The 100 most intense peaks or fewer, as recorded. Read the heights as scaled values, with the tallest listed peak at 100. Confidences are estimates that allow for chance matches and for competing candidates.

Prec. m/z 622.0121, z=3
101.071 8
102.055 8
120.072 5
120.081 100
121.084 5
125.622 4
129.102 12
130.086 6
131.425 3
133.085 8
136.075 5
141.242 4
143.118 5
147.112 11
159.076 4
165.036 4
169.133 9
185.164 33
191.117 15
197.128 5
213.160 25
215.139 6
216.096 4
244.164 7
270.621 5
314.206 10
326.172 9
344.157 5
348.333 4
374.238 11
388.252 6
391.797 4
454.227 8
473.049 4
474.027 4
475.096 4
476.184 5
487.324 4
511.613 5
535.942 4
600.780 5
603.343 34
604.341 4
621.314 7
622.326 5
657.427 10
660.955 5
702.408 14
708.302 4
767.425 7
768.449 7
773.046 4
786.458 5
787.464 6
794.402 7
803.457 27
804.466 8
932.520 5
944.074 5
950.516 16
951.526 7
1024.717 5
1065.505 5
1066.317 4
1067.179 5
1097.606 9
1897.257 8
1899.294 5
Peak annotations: imm Q 101.071, imm E 102.055, imm F 120.081, imm F isotope 121.084, y1-H2O 129.102, y1-NH3 130.086, y1 147.112, internal PV-CO 169.133, a2 185.164, internal PV 197.128, b2 213.160, internal LT 215.139, internal SQ 216.096, b3 314.206, internal SQQ 344.157, y3 388.252, internal PVEQ 454.227, y5 603.343, y5 isotope 604.341, y6 702.408, b7 767.425, y7 803.457, y7 isotope 804.466, y8-H2O 932.520, y8 950.516, y8 isotope 951.526, y9 1097.606
Top candidate: VLTPVEQFFTVSQQLK 99%
Explained intensity: 63%; Backbone bonds with an ion: 9 of 15; Measured neutral mass: 1863.014 Da; Residues the ladder does not order: V1-L2, P4-Q7, S12-Q13, Q14-L15

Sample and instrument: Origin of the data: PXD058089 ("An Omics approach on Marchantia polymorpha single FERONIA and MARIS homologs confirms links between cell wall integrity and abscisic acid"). Species sampled: Marchantia polymorpha. Experimental condition: run type: fraction series; material: thallus with rhizoids; pooled conditions: Tak-1, Tak-2, Mpfer-1, Mpmri-1; extract: strong cation exchange fractionation; fraction: SCX fraction 6. The digest was prepared with trypsin. The measurements used Q Exactive Plus as the mass spectrometer and HCD for fragmentation.